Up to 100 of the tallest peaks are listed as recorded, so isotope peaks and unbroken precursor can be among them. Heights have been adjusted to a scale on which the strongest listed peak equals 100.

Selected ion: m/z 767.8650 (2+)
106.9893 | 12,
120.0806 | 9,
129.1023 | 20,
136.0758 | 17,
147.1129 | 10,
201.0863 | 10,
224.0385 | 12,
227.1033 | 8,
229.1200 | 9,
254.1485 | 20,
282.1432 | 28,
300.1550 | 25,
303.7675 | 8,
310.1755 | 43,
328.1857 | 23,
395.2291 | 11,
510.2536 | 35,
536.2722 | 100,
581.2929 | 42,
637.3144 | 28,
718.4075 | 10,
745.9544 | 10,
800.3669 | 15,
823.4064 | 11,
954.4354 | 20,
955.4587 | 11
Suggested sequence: [Gln->pyro-Glu]-QAVLDAMWTPEYK
Estimated confidence: 99%
Monoisotopic mass: 1533.7174 Da
Matched intensity: 82%
Cleavages seen: 9 of 12
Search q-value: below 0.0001
Precursor neutral mass: 1533.715 Da
Order not shown by the fragments: Q1-V3, P10-E11
Peak labels: 129.1023: y1-H2O, 136.0758: Imm-Y, 147.1129: y1, 227.1033: internal PE, 229.1200: internal LD, 254.1485: a3, 282.1432: b3, 300.1550: internal LDA, 310.1755: y2, 328.1857: internal VLD, 395.2291: b4, 510.2536: b5, 536.2722: y4, 581.2929: b6, 637.3144: y5, 823.4064: y6, 954.4354: y7

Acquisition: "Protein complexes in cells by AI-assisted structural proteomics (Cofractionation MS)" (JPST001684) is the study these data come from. The sample was taken from Bacillus subtilis subsp. subtilis str. 168. Sample details: strain: 168. The protein sample was treated with trypsin for digestion. The measurements were made on Q Exactive.